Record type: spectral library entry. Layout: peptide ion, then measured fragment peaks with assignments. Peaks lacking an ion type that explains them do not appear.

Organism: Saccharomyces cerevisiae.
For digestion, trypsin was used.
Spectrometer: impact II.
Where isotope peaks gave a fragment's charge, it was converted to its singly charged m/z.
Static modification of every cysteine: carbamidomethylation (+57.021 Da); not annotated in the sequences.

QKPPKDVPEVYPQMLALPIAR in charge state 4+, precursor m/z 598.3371
226.119	13	int(PQ)
228.651	9	y4 2+
239.150	14	b2-H2O
240.135	13	b2-NH3
282.180	4	int(ALP)
326.170	5	int(VPE)
357.159	7	int(PQM)
359.240	8	y3
389.180	5	int(YPQ)
439.266	9	y4-NH3
456.293	100	y4
569.378	36	y5
640.414	81	y6
753.498	35	y7
776.431	7	b7-NH3
884.541	17	y8
1001.535	6	b9-H2O
1019.553	8	b9
1101.600	24	b10-NH3
1109.650	7	y10
1118.622	26	b10
1253.687	5	a11
1264.666	36	b11-NH3
1281.687	59	b11
1378.741	20	b12
1478.801	8	a13
1489.777	26	b13-NH3
1506.799	56	b13
1620.822	13	b14-NH3
1637.840	21	b14
1821.961	5	b16
Reliability: very high